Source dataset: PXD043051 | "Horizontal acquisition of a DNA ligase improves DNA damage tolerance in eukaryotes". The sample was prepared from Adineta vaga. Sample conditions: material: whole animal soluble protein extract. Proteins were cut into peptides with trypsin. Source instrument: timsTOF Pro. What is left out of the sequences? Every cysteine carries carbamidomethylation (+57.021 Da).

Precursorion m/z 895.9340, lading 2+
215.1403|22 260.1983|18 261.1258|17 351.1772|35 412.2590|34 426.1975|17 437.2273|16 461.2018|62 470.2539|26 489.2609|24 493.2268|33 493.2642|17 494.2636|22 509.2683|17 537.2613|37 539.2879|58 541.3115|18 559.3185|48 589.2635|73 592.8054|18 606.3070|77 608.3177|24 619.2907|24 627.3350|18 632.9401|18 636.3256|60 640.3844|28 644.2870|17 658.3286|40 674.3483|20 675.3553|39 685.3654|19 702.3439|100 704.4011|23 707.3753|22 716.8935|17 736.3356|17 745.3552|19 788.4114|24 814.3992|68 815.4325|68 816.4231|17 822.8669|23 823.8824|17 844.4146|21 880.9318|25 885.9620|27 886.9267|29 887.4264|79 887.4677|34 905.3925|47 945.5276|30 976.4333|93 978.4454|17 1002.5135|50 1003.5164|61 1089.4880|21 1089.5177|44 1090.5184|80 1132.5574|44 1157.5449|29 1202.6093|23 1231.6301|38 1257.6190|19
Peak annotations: 261.1258 b2, 426.1975 int(PAEQ), 461.2018 b4, 470.2539 y3, 589.2635 b5, 592.8054 y10-H2O^2, 658.3286 y5, 674.3483 a6, 702.3439 b6, 745.3552 y6, 814.3992 y14^2, 815.4325 b7, 822.8669 b14^2, 886.9267 precursor-H2O^2, 887.4264 precursor-NH3^2, 905.3925 y7, 976.4333 y8, 1089.5177 y9, 1202.6093 y10
Assignment: YPAEQLLACSSTWHK
Chance of being right: 99%
Next best: nothing close
Modifications: only the fixed ones
Elemental formula: C80H119N21O24S
Calculated monoisotopic mass: 1789.8458 Da
Mass error: +4.3 ppm
Explained intensity: 39%
Cleavages seen: 11 of 14
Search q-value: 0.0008
Termini: one end was not made by the enzyme